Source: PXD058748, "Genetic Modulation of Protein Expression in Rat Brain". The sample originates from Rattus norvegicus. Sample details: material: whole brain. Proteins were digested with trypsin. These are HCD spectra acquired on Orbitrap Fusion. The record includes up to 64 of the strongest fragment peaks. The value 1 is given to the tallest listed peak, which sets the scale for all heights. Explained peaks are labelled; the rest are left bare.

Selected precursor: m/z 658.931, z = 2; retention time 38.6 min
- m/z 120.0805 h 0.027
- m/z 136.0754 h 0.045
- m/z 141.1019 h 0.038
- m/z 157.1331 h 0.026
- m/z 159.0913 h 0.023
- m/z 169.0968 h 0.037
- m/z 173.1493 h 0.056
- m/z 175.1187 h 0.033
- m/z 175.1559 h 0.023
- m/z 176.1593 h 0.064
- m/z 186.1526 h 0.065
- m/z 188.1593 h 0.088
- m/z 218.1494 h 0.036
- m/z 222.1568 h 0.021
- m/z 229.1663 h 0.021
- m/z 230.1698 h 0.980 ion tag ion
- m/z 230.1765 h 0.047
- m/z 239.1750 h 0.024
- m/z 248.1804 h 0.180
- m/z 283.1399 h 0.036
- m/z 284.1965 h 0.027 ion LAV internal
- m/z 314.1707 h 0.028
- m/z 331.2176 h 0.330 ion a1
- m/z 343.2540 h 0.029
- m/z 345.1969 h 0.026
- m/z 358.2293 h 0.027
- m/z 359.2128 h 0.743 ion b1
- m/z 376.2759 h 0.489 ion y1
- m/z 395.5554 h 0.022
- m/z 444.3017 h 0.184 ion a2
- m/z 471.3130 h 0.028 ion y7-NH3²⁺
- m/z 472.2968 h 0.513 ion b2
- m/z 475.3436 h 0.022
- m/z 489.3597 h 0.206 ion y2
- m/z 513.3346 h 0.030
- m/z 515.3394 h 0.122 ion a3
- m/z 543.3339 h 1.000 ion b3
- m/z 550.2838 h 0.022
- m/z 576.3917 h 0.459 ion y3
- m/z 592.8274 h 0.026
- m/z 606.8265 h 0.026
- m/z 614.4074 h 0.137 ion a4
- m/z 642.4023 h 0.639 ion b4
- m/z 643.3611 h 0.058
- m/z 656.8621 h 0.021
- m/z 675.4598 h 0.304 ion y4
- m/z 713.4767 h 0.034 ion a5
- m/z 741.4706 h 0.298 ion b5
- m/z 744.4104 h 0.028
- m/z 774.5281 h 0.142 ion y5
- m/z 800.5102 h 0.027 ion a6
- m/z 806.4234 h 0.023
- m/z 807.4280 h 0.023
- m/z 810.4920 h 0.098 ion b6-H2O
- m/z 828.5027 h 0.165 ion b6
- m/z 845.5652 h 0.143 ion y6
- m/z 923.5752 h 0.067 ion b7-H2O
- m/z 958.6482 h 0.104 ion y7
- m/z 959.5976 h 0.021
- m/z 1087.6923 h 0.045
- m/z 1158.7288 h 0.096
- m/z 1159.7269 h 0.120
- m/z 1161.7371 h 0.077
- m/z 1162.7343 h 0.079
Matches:
* [TMT6plex]-ELAVVSLK[TMT6plex] (prob. 99%)
Modified residues: a TMT 6/10/11-plex tag on the N-terminus and a TMT 6/10/11-plex tag on K8; Intensity explained: 81%; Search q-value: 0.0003; Protein's organism: Rattus norvegicus; Precursor neutral mass: 1315.847 Da